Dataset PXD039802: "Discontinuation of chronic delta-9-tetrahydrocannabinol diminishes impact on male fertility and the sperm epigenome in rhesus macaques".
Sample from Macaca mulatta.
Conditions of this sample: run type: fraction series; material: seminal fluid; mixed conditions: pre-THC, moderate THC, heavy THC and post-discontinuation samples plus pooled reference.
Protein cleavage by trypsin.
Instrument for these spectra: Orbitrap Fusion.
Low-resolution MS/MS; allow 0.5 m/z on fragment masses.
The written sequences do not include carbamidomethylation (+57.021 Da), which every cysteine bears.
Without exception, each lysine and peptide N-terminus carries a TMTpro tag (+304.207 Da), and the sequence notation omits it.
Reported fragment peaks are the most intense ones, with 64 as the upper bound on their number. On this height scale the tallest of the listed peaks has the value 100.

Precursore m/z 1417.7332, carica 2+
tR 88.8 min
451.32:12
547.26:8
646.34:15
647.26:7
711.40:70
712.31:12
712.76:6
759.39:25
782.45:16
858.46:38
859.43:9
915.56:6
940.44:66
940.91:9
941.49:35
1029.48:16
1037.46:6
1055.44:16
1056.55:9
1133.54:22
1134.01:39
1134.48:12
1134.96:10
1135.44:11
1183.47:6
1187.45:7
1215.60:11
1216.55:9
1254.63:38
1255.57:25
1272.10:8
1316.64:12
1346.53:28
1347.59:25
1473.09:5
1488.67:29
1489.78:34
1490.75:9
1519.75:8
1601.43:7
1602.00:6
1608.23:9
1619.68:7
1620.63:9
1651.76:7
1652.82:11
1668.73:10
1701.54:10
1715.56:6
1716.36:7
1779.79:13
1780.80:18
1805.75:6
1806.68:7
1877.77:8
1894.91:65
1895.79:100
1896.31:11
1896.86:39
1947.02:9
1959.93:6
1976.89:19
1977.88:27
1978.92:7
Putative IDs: {"GQGVLVGNWTGDYQDGTAPYK": 0.99}
Modifications: only the fixed ones
Mass error: -0.5 ppm
Cleavages seen: 15 of 20
Residues the ladder does not order: G1-G3, G11-D12, G16-T17, P19-Y20
Marked peaks: 711.40 [y_3], 940.44 [y_6], 1894.91 [b_15], 858.46 [b_6], 1489.78 [b_12 isotope], 1488.67 [b_12], 1346.53 [y_9], 1977.88 [y_15 isotope], 1347.59 [y_9 isotope], 759.39 [b_5], 1976.89 [y_15], 1780.80 [b_14 isotope], 782.45 [y_4], 1029.48 [b_8], 1055.44 [y_7], 646.34 [b_4], 1779.79 [b_14], 1316.64 [b_10], 451.32 [y_1], 712.31 [y_3 isotope], 1215.60 [b_9], 1620.63 [y_12 isotope], 1056.55 [y_7 isotope], 859.43 [b_6 isotope], 1216.55 [b_9 isotope], 1877.77 [b_15-NH3], 547.26 [b_3], 1619.68 [y_12], 1806.68 [y_13 isotope], 647.26 [b_4 isotope], 1651.76 [b_13], 1037.46 [y_7-H2O], 915.56 [b_7], 1805.75 [y_13], 1959.93 [y_15-NH3], 1183.47 [y_8]